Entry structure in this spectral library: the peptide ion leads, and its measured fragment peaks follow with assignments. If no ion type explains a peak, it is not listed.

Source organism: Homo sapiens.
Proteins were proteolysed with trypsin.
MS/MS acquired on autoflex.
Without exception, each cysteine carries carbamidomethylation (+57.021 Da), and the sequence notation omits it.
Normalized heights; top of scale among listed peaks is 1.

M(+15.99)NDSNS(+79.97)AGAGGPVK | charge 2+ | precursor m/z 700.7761
* (1140.458,0.16) "y12 M+1"
* (1139.461,0.13) "y12"
* (1121.461,0.07) "y12-H2O"
* (1024.442,0.23) "y11"
* (937.408,0.07) "y10"
* (927.250,0.08) "b9-NH3"
* (926.459,0.14) "y11-H3PO4"
* (846.305,0.14) "b9-H3PO4"
* (839.432,0.16) "y10-H3PO4"
* (725.388,0.12) "y9-H3PO4"
* (718.238,0.13) "b7-H3PO4"
* (692.262,0.55) "precursor-NH3^2+"
* (691.769,0.59) "precursor-H2O^2+"
* (668.773,0.32) "precursor-CH4SO^2+"
* (656.366,0.14) "y8"
* (651.792,1.00) "precursor-H3PO4^2+"
* (585.336,0.28) "y7"
* (528.317,0.07) "y6"
* (512.727,0.07) "y11^2+"
* (464.144,0.12) "b4"
* (457.273,0.37) "y5"
* (436.146,0.08) "a4"
* (400.255,0.16) "y4"
* (377.111,0.20) "b3"
* (360.082,0.11) "b3-NH3"
* (343.229,0.09) "y3"
* (262.085,0.12) "b2"
Est. probability: 99%